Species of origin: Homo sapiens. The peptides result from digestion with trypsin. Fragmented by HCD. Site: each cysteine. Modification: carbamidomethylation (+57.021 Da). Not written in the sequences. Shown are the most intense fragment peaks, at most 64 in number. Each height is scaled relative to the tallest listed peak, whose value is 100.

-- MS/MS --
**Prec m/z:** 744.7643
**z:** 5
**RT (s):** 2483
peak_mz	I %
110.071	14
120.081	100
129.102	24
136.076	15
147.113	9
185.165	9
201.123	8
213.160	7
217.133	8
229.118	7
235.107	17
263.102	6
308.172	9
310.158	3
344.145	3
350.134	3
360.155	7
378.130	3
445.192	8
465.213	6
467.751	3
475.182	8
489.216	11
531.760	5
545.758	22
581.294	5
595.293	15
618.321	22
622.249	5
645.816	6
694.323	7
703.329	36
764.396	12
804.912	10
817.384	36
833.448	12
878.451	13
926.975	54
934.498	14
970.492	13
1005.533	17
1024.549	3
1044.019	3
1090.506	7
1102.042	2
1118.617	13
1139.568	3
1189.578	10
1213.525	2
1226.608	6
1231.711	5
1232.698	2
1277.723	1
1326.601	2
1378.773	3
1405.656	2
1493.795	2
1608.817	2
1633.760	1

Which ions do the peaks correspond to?
imm(F) 120.081
y17 2+ 926.975
b15 2+ 817.384
b13 2+ 703.329
y1-H2O 129.102
b10 2+ 545.758
y17 3+ 618.321
y10 1005.533
int FS 235.107
b11 2+ 595.293
imm(H) 110.071
y9 934.498
y16 2+ 878.451
y11 1118.617
y18 2+ 970.492
y8 833.448
b9 2+ 489.216
y15 2+ 804.912
b11 1189.578
b3 308.172
y1 147.113
int LV-CO 185.165
int PFDD 475.182
int TDLD 445.192
int VT 201.123
b10 1090.506
int LV 213.160
int PFD 360.155
b13-H2O 2+ 694.323
int DL 229.118
int DF 263.102
b12 2+ 645.816
int PFDDF 622.249
y12 1231.711
int DFS 350.134
y19 2+ 1044.019
int FDD 378.130
y9 2+ 467.751
int DLD 344.145
y13 1378.773
b13 1405.656
y14 1493.795
y15 1608.817
b15 1633.760

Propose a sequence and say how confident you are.
VAHLGCHSDLVTDLDFSPFDDFLLATGSADRTVK
ID confidence: 99%

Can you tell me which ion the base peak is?
What appears at m/z 120.081 is imm(F), namely the immonium ion of phenylalanine.